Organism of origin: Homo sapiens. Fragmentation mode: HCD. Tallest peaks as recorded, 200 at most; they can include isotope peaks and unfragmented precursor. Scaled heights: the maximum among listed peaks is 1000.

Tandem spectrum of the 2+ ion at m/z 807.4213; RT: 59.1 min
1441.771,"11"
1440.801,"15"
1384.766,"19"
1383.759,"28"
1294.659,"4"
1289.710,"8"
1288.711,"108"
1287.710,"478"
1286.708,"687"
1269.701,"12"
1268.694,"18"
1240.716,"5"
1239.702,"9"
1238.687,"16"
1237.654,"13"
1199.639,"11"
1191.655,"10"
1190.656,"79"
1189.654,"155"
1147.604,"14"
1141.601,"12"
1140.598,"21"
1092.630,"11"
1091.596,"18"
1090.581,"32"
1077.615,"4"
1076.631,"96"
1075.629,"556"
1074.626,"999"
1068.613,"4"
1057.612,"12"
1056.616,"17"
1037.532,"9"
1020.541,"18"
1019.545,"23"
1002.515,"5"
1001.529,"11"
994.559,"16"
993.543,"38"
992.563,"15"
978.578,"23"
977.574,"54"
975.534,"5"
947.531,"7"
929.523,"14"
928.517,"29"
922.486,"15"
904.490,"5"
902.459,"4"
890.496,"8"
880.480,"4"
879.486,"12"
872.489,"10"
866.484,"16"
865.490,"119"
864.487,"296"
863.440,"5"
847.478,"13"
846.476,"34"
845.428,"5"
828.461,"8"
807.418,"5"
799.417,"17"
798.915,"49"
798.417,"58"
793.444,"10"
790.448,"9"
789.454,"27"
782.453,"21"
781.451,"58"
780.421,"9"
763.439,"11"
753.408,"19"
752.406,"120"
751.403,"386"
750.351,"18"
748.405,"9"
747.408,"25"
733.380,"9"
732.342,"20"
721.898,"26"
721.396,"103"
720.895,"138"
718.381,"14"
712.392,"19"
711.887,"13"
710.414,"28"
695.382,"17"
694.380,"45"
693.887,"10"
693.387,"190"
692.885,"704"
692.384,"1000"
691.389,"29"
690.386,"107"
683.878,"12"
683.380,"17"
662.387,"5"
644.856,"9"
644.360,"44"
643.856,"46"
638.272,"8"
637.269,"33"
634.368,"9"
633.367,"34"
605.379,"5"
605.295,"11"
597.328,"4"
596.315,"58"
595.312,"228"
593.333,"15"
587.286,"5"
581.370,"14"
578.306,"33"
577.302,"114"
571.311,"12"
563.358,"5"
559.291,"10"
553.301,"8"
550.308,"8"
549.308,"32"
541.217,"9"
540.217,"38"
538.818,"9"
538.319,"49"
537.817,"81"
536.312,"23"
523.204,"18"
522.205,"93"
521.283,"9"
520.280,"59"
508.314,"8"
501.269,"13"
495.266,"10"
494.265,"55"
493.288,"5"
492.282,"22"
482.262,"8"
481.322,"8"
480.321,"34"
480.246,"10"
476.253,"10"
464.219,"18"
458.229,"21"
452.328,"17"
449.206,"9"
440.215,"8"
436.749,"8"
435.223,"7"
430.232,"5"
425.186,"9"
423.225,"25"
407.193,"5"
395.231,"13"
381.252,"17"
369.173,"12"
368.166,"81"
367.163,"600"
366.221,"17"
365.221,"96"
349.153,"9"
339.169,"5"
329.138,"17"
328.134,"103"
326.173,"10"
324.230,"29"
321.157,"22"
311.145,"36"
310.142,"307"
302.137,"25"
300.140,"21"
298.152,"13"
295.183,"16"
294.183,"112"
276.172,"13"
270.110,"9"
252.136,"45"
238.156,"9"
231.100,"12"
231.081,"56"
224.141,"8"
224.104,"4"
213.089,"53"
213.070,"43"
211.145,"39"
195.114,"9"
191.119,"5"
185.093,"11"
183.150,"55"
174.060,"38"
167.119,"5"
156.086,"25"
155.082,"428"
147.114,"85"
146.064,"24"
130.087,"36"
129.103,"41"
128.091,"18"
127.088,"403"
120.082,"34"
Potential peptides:
1. [Acetyl]-MGPPDPILGVTEAFK [0.99]
Protein match: Aspartate aminotransferase, mitochondrial (GOT2, P00505) | Species: Homo sapiens | Observed mass: 1612.828 Da | Order not shown by the fragments: none
Peak labels: 692.384 -> y13^2; 1074.626 -> y10; 692.885 -> y13^2 M+1; 1286.708 -> y12; 367.163 -> internal GPPD; 1075.629 -> y10 M+1; 1287.710 -> y12 M+1; 155.082 -> internal GP; 127.088 -> internal GP-CO; 751.403 -> y7; 310.142 -> internal PPD; 864.487 -> y8; 595.312 -> y5; 693.387 -> y13^2 M+2; 1189.654 -> y11; 720.895 -> y14^2; 752.406 -> y7 M+1; 865.490 -> y8 M+1; 577.302 -> y5-H2O; 294.183 -> y2; 1288.711 -> y12 M+2; 721.396 -> y14^2 M+1; 328.134 -> b3; 365.221 -> y3; 1076.631 -> y10 M+2; 522.205 -> b5-H2O; 147.114 -> y1; 368.166 -> internal GPPD M+1; 537.817 -> y10^2; 1190.656 -> y11 M+1; 520.280 -> internal PPDPI; 596.315 -> y5 M+1; 798.417 -> p-H2O^2; 231.081 -> b2; 494.265 -> y4; 183.150 -> internal PI-CO; 977.574 -> y9; 213.089 -> internal PD; 798.915 -> p-H2O^2 M+1; 538.319 -> y10^2 M+1; 643.856 -> y12^2; 694.380 -> y6; 252.136 -> internal GPP; 644.360 -> y12^2 M+1; 213.070 -> b2-H2O; 129.103 -> y1-H2O; 211.145 -> internal PI; 174.060 -> b1; 540.217 -> b5; 311.145 -> internal PPD M+1; 130.087 -> y1-NH3; 633.367 -> internal PPDPIL; 120.082 -> imm. F; 480.321 -> internal PILGV; 846.476 -> y8-H2O; 578.306 -> y5-H2O M+1; 637.269 -> b6; 324.230 -> internal PIL; 1383.759 -> y13; 721.898 -> y14^2 M+2; 156.086 -> internal GP M+1; 302.137 -> internal TEA; 423.225 -> internal PDPI; 146.064 -> a1; 978.578 -> y9 M+1; 536.312 -> internal PDPIL; 300.140 -> a3; 732.342 -> b7-H2O; 753.408 -> y7 M+2; 712.392 -> y14-H2O^2 M+1; 1384.766 -> y13 M+1; 523.204 -> b5-H2O M+1; 1268.694 -> y12-H2O; 128.091 -> internal GP-CO M+1; 750.351 -> b7; 799.417 -> p-H2O^2 M+2; 695.382 -> y6 M+1; 381.252 -> internal PILG; 683.380 -> y13-H2O^2; 1056.616 -> y10-H2O; 366.221 -> y3 M+1; 329.138 -> b3 M+1; 295.183 -> y2 M+1; 593.333 -> internal PDPILG; 581.370 -> internal PILGVT; 711.887 -> y14-H2O^2; 276.172 -> y2-H2O; 847.478 -> y8-H2O M+1; 683.878 -> y13-H2O^2 M+1; 1057.612 -> y10-H2O M+1; 1269.701 -> y12-H2O M+1; 369.173 -> internal GPPD M+2; 231.100 -> internal TE; 185.093 -> internal PD-CO; 1191.655 -> y11 M+2; 693.887 -> y13^2 M+3; 326.173 -> internal DPI; 495.266 -> y4 M+1; 476.253 -> y4-H2O; 521.283 -> internal PPDPI M+1; 538.818 -> y10^2 M+2; 634.368 -> internal PPDPIL M+1; 541.217 -> b5 M+1; 449.206 -> internal TEAF; 644.856 -> y12^2 M+2; 195.114 -> internal PP; 425.186 -> b4; 1289.710 -> y12 M+3; 638.272 -> b6 M+1; 481.322 -> internal PILGV M+1; 845.428 -> b8-H2O; 407.193 -> internal PPDP; 863.440 -> b8; 807.418 -> p^2; 167.119 -> internal PP-CO